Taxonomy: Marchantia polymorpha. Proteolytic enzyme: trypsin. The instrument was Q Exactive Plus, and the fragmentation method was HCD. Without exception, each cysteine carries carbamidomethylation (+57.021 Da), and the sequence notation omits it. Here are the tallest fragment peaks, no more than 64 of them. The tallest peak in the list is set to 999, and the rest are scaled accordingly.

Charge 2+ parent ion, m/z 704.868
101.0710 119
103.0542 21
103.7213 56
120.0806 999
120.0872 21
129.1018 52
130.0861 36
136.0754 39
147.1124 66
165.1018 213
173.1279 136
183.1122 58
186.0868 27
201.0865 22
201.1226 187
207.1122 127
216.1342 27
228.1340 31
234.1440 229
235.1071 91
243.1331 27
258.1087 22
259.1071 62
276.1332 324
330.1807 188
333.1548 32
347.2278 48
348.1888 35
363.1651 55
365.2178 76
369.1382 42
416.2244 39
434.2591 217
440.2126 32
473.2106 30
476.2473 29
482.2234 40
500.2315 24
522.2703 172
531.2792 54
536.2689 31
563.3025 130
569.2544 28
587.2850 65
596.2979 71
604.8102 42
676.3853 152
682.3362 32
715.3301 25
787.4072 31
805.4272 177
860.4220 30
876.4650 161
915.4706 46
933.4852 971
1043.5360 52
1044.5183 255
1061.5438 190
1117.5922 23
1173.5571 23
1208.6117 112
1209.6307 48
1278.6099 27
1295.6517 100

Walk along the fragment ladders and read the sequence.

The neutral mass of the precursor (m/z 704.868, 2+) is 1407.721 Da.

In the y series, reading runs from the C-terminus and begins at water plus a proton (19.018):
y1 147.1124: +128.0946 = K
y2 234.1440: +87.0316 = S
y3 347.2278: +113.0838 = L/I
y4 434.2591: +87.0313 = S
y5 563.3025: +129.0434 = E
y6 676.3853: +113.0828 = L/I
y7 805.4272: +129.0419 = E
y8 876.4650: +71.0378 = A
y9 933.4852: +57.0202 = G
y10 1061.5438: +128.0586 = Q
y11 1208.6117: +147.0679 = F
y12 1295.6517: +87.0400 = S
MH+ minus the last y ion: 113.08 = L/I

b series | from N-terminus | start H+ (1.007):
b2 201.1226: +200.1153 = a gap that fits L/I + S, or T + V (order open)
b3 348.1888: +147.0662 = F
b4 476.2473: +128.0585 = Q

The spectrum matches LSFQGAELESISK, whose calculated mass is 1407.725 Da. The steps do not tell L from I, so the letters chosen there are not shown by the ladders.

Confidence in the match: near certain
Marked peaks:
ion	m/z
y1	147.1124
y2	234.1440
y3	347.2278
y4	434.2591
y5	563.3025
y6	676.3853
y7	805.4272
y8	876.4650
y9	933.4852
y10	1061.5438
y10^2	531.2792
y11	1208.6117
y11^2	604.8102
y12	1295.6517
b2	201.1226
b3	348.1888
b4	476.2473
y1-18	129.1018
y1-17	130.0861
y2-18	216.1342
y9-18	915.4706
y10-18	1043.5360
y10-18^2	522.2703
y11-17^2	596.2979
y12-17	1278.6099
b2-18	183.1122
b3-18	330.1807
b6-17	587.2850
a2	173.1279
QG internal	186.0868
AE internal	201.0865
SF-28 internal	207.1122
SF internal	235.1071
EL internal	243.1331
GAE internal	258.1087
FQ internal	276.1332
FQG internal	333.1548
SFQ internal	363.1651
immonium Q	101.0710
immonium F	120.0806